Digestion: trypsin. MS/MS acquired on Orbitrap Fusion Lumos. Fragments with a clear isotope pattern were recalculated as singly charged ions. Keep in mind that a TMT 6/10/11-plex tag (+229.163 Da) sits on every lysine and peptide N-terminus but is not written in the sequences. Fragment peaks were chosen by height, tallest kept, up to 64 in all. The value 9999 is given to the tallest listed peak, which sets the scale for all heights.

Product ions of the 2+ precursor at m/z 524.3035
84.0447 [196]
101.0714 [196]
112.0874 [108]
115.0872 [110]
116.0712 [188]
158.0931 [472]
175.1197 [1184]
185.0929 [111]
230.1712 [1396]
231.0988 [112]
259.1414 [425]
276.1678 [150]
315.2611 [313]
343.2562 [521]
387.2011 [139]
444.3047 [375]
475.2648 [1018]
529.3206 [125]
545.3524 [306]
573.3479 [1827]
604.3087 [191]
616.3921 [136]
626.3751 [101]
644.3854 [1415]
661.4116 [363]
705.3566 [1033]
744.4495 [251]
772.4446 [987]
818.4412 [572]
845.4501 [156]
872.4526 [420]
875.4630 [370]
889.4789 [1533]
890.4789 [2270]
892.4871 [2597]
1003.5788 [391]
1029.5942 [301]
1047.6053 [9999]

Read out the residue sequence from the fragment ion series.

Neutral mass 1046.592 Da (precursor m/z 524.3035, 2+).

y series from the C-terminal end, starting value H2O + H+ (19.018):
y1 175.1197: +156.1019 = R
y2 276.1678: +101.0481 = T
y4 475.2648: +199.0970 = maybe A + Q; order not shown
y5 604.3087: +129.0439 = E
y6 705.3566: +101.0479 = T
Gap from the last y ion to MH+: 342.24 = L/I with the terminal +229.16

Beginning at a proton (1.007), read the b ions from the N-terminus:
b1 343.2562: +342.2489 = L/I with the terminal +229.16
b2 444.3047: +101.0485 = T
b3 573.3479: +129.0432 = E
b4 644.3854: +71.0375 = A
b5 772.4446: +128.0592 = Q
Difference between MH+ less water and the last b ion: 257.14 = maybe R + T; order not shown

LTEAQTR matches; calculated mass 1046.592 Da. The mass differences alone cannot distinguish L from I.

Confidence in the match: 99%
Assigned peaks: {"84.0447": "Imm-E-H2O", "101.0714": "Imm-Q", "112.0874": "Imm-R-NH3", "158.0931": "y(1)-NH3", "175.1197": "y(1)", "230.1712": "cleaved tag", "259.1414": "y(2)-NH3", "276.1678": "y(2)", "315.2611": "a(1)", "343.2562": "b(1)", "387.2011": "y(3)-NH3", "444.3047": "b(2)", "475.2648": "y(4)", "545.3524": "a(3)", "573.3479": "b(3)", "604.3087": "y(5)", "616.3921": "a(4)", "626.3751": "b(4)-H2O", "644.3854": "b(4)", "705.3566": "y(6)", "744.4495": "a(5)", "772.4446": "b(5)", "1047.6053": "parent"}